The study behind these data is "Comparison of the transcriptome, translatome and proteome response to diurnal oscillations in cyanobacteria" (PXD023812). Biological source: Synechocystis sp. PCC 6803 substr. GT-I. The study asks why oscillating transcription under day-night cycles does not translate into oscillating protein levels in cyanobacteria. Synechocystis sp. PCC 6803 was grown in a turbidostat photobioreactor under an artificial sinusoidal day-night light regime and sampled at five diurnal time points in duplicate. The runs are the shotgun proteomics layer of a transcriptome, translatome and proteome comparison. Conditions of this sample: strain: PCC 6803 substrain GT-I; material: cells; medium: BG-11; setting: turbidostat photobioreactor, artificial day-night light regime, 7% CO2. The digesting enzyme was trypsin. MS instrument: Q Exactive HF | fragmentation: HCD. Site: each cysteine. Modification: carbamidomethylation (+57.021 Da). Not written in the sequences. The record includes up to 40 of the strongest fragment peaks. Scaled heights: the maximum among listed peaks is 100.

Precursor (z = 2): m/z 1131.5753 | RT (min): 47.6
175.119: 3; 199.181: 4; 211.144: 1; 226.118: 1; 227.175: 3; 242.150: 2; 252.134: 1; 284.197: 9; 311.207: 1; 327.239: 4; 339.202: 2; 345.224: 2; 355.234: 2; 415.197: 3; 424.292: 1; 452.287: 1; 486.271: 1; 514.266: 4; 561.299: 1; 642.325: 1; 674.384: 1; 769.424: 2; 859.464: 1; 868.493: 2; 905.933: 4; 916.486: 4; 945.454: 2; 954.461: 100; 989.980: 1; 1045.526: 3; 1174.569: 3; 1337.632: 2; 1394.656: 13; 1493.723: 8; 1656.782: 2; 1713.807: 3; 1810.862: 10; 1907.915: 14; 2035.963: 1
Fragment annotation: 175.119 -> y1; 345.224 -> y3; 561.299 -> y5; 674.384 -> y6; 859.464 -> y8; 916.486 -> y9; 1045.526 -> y10; 1174.569 -> y11; 1337.632 -> y12; 1394.656 -> y13; 1493.723 -> y14; 1656.782 -> y15; 1713.807 -> y16; 1810.862 -> y17; 905.933 -> y17(2+); 1907.915 -> y18; 954.461 -> y18(2+); 989.980 -> y19(2+); 2035.963 -> y20; 227.175 -> b2; 284.197 -> b3; 355.234 -> b4; 452.287 -> b5; 769.424 -> b8; 868.493 -> b9; 945.454 -> y18-18(2+); 199.181 -> a2; 327.239 -> a4; 424.292 -> a5; 226.118 -> GAP internal; 242.150 -> QL internal; 252.134 -> PPG internal; 339.202 -> IGAP internal; 415.197 -> PPGY internal; 514.266 -> PPGYV internal
Best match: LIGAPPGYVGYEEGGQLSEAVR (99%)
Elemental formula: C101H156N26O33; Theoretical neutral mass: 2261.1328 Da; Matched intensity: 98%; Bond coverage: 17 of 21; Organism: Synechocystis sp.; Observed mass: 2261.136 Da; Residues the ladder does not order: G15-Q16, S18-E19, A20-V21